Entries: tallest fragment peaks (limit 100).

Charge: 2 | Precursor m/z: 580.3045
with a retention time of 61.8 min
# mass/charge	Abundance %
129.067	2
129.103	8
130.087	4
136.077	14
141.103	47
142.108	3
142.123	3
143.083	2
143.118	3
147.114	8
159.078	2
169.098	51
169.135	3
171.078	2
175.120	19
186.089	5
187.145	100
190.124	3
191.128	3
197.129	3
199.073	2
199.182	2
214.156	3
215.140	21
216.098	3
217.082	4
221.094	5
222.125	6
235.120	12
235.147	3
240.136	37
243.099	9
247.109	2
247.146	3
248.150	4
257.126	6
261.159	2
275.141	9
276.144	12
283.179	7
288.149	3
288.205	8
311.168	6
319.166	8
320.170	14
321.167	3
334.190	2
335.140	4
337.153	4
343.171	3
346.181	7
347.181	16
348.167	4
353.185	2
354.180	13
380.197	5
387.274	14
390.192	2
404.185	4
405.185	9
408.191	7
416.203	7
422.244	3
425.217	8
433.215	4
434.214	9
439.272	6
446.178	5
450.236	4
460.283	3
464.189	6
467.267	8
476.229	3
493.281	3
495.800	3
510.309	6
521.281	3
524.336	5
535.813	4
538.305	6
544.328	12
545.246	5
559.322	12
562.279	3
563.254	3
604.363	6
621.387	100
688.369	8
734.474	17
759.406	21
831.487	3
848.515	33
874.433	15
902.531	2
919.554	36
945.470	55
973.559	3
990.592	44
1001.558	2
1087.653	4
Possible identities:
  TIADAEGDVLR, 0.99
Calculated monoisotopic mass: 1158.5881 Da
Precursor error: +5.5 ppm
Matched intensity: 26%
Bond coverage: 8 of 10
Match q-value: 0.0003
Precursor neutral mass: 1158.594 Da
Annotated peaks:
187.145 → a2
945.470 → y9
759.406 → y7
215.140 → b2
175.120 → y1
874.433 → y8
387.274 → y3
559.322 → y5
288.205 → y2
688.369 → y6
197.129 → b2-H2O
Probable co-eluting peptide: APAANLPHVLR/2 at m/z 579.84, with b2 169.098, b3 240.136, b5 425.217, y4 524.336, b6 538.305, y5 621.387, y6 734.474, y7 848.515, y8 919.554, y9 990.592

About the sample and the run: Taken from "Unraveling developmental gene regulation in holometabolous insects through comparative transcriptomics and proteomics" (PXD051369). The sample comes from Bombyx mori. Sample conditions: material: whole animal; time: egg, freshly laid (white); stage: egg. Peptides were generated by digestion with trypsin. Acquired on Orbitrap Exploris 480 with HCD.